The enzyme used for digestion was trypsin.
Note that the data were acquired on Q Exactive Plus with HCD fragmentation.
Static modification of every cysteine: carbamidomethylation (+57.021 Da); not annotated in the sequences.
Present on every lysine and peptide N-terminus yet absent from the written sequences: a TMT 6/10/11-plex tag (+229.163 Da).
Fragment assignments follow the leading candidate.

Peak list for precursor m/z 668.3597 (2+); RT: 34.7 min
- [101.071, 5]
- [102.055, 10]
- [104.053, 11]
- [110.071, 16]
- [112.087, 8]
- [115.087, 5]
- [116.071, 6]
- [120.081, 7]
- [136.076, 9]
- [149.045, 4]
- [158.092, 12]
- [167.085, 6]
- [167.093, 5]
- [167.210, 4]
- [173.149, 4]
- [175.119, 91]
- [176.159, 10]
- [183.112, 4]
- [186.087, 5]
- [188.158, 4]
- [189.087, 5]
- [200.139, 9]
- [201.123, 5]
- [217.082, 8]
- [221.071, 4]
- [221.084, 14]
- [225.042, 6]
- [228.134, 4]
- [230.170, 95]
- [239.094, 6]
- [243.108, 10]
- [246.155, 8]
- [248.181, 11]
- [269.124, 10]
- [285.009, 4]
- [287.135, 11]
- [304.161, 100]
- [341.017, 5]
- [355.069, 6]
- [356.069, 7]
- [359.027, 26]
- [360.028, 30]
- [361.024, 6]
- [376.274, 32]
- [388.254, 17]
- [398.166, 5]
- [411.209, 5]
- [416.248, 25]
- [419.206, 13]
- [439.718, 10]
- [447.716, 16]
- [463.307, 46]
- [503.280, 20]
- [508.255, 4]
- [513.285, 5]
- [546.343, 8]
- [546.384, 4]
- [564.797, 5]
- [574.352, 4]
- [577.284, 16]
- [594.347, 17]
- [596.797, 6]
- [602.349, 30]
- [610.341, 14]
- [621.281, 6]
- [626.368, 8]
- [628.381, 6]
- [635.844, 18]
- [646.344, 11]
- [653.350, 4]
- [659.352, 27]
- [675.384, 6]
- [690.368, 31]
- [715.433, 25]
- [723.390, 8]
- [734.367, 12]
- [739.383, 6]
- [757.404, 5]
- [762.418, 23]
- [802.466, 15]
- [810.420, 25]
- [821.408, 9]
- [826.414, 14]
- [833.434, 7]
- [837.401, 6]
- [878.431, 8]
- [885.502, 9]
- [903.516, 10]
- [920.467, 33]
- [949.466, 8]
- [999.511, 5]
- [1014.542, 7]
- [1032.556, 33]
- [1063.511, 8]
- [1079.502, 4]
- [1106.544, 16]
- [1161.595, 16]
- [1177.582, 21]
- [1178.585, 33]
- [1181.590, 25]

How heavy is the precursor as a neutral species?
1334.705 Da. Working: subtract the proton mass 1.00728 from the m/z, then multiply by 2.

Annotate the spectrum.
175.119: y1, 304.161: y2, 621.281: y5, 734.367: y6, 833.434: y7, 920.467: y8, 416.248: b1, 503.280: b2, 602.349: b3, 715.433: b4, 802.466: b5, 903.516: b6, 1032.556: b7, 1161.595: b8, 158.092: y1-NH3, 287.135: y2-NH3, 885.502: b6-H2O, 1014.542: b7-H2O, 388.254: a1, 574.352: a3, 659.352: precursor-H2O++, 102.055: Imm-E, 112.087: Imm-R-NH3, 230.170: tag ion

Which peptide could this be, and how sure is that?
WSVLSTEER
Confidence: near certain

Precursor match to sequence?
The computed m/z is 668.3589; the error is therefore +1.1 ppm.